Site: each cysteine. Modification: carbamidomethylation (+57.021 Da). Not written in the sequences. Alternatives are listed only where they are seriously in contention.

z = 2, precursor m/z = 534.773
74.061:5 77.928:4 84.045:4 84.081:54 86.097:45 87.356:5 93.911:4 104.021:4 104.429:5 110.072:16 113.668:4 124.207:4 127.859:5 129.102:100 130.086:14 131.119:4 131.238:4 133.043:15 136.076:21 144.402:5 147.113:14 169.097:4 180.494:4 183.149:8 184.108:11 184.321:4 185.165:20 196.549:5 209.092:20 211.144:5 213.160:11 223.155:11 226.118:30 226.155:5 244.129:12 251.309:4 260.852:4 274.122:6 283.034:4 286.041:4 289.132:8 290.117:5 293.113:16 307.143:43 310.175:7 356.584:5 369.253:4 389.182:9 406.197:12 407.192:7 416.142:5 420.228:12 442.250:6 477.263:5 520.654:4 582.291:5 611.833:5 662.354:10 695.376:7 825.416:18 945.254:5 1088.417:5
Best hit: DKYELLCK
Chance of being right: 99%
Molecular formula: C47H77N11O15S
Calculated monoisotopic mass: 1067.5321 Da
Intensity explained: 61%
Bond coverage: 6 of 7
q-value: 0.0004
Stretches of unproven order: E4-L5
Peak annotations: y1-H2O = 129.102, K-NH3 immonium = 84.081, L/I immonium = 86.097, y2 = 307.143, b2-H2O = 226.118, Y immonium = 136.076, y6 = 825.416, C(cam) immonium = 133.043, y1-NH3 = 130.086, y1 = 147.113, int(YEL) = 406.197, b2 = 244.129, y3 = 420.228, y5 = 662.354, b3-H2O = 389.182, y2-H2O = 289.132, b3 = 407.192, y7^2 = 477.263, y2-NH3 = 290.117, E-H2O immonium = 84.045

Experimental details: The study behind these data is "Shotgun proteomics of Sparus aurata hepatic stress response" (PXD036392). The sample material stems from Sparus aurata. Experimental condition: material: liver; trial: hypoxia; time: 48 h. Peptides were generated by digestion with trypsin. Measurements were performed with Q Exactive as the instrument.